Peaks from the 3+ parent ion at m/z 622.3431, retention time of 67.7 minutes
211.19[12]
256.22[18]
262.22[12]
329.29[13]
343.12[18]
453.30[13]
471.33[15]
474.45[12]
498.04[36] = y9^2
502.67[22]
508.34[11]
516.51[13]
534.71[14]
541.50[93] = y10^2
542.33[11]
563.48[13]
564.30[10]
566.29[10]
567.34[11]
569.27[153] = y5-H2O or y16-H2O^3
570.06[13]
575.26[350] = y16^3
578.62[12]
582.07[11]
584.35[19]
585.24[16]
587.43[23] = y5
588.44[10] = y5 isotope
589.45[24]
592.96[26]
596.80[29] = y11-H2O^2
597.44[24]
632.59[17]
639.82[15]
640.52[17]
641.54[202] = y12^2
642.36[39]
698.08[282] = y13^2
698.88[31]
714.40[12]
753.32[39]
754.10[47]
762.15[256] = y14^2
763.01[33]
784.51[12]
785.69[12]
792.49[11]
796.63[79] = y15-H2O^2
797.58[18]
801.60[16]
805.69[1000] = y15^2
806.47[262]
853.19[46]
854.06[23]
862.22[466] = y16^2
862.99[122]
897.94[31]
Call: AAISQLAESGHNVIVIDK [0.99]
Modified residues: none | Monoisotopic mass: 1864.0054 Da | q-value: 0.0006 | Source protein: Potassium uptake protein (ktrA, Q5ZZZ4) | Neutral mass: 1864.007 Da | Order taken from the database: A7-E8, G10-V13, I14-K18

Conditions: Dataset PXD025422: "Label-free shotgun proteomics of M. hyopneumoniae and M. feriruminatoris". The study covers Mesomycoplasma hyopneumoniae 232 and Mycoplasma feriruminatoris. The peptides result from digestion with trypsin. Instrument: LTQ Orbitrap Velos; fragmentation: CID. The fragment scans are low resolution (about ±0.5 m/z).